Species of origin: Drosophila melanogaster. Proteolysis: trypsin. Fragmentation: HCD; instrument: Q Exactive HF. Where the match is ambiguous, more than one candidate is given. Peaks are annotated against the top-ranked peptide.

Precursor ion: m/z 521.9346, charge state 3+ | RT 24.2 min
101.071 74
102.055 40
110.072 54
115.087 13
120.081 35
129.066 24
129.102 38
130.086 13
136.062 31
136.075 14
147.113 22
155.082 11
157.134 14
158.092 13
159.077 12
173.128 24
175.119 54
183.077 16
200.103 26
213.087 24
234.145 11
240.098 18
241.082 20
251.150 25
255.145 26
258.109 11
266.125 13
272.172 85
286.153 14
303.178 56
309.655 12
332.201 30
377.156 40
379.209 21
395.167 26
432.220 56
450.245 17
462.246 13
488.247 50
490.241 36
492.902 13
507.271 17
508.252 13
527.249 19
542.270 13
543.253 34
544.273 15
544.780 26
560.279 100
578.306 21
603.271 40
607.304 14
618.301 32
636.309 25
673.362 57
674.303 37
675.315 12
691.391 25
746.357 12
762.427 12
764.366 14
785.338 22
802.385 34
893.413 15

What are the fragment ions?
Imm-Q (101.071) | Imm-E (102.055) | Imm-H (110.072) | y1-NH3 (158.092) | y1 (175.119) | b2-NH3 (183.077) | b2 (200.103) | y2-NH3 (255.145) | y2 (272.172) | internal-QLH (379.209) | b4 (450.245) | y4 (488.247) | internal-QLHQ (507.271) | b5 (578.306) | y5 (603.271) | b6 (691.391) | b7 (762.427) | y7-NH3 (785.338)

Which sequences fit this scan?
{"AQLHQLAQADSEPR": 0.99}